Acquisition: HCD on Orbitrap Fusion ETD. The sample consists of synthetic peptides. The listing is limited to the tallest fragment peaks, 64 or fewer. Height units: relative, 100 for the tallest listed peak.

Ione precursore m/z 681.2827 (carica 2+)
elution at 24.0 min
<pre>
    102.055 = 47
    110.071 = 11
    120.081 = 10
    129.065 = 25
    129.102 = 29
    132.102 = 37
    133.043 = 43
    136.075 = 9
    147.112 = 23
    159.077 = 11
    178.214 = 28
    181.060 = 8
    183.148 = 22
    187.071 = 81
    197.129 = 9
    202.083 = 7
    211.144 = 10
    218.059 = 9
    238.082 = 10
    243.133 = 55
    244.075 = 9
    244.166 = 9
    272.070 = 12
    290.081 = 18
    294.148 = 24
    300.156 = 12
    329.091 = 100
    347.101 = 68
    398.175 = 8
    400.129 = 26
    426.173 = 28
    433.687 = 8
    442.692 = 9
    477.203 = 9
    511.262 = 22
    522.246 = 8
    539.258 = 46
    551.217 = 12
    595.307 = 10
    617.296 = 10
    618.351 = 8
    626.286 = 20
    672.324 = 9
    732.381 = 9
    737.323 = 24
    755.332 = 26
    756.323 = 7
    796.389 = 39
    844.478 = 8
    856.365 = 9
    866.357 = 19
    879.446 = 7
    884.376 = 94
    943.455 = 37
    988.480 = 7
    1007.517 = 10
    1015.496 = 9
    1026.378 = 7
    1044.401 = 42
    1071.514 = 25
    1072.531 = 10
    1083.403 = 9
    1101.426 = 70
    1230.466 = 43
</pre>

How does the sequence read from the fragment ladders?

Taking the precursor at m/z 681.2827 with its charge of 2+, we get a neutral mass of 1360.551 Da.

Here is the b series, read from the N-terminus and starting from a proton (1.007):
b2 202.083: +201.076 = tentatively N + S, order unknown
b4 426.173: +224.090 = tentatively H + S, order unknown
b5 539.258: +113.085 = L/I
b6 626.286: +87.028 = S
b7 755.332: +129.046 = E
b8 884.376: +129.044 = E
b9 1044.401: +160.025 = C(+57.02)
b10 1101.426: +57.025 = G
b11 1230.466: +129.040 = E
Final b -> MH+ less water: 113.08 = L/I

Partial sequence: [gap 201.076][gap 224.090]LSEEC[+57.0215]GEL. L is written for L/I.

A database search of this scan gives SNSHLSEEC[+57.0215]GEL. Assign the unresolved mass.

The gap of 201.076 is SN, calculated 201.075.
The gap of 224.090 is SH, calculated 224.091.
The peptide's calculated mass is 1360.557 Da.

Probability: 99%
Assigned peaks:
329.091  int EC[+57.0215]G-H2O
884.376  b8
1101.426  b10
347.101  int EC[+57.0215]G
243.133  y2-H2O
102.055  Imm-E
539.258  b5
1230.466  b11
133.043  Imm-C(cam)
1044.401  b9
132.102  y1
426.173  b4
755.332  b7
737.323  b7-H2O
511.262  a5
626.286  b6
866.357  b8-H2O
300.156  y3-H2O
551.217  b10^2+
110.071  Imm-H
1083.403  b10-H2O
442.692  b8^2+
398.175  a4
433.687  b8-H2O^2+
202.083  b2
756.323  b7 isotope